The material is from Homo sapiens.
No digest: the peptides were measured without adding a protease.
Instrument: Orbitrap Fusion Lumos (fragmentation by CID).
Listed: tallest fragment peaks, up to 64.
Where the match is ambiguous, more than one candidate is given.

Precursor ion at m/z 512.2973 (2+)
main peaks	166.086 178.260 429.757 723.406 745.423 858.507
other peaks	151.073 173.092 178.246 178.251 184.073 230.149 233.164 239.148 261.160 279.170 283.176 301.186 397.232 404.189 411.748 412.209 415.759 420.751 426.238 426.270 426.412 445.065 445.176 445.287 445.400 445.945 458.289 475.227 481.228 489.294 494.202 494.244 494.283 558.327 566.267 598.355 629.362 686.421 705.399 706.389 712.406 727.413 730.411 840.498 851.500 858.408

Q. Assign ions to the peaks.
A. y1 +F 166.086 | y2 +L 279.170 | y3 +F 426.238 | y6 +PSL 723.406 | y7 +K 851.500 | b2 +AT 173.092 | b3 +K 301.186 | b6 +PSL 598.355 | b7 +F 745.423 | b8 +L 858.507 | b8 2+ 429.757 | y2-H2O 261.160 | y6-H2O 705.399 | b3-H2O 283.176 | b7-H2O 727.413 | b8-H2O 840.498 | b8-H2O 2+ 420.751 | internal TK 230.149 | internal KPSL 426.270 | internal PSLFL 558.327

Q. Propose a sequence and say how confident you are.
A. ATKPSLFLF
Match confidence: 99%
Lower-ranked matches: none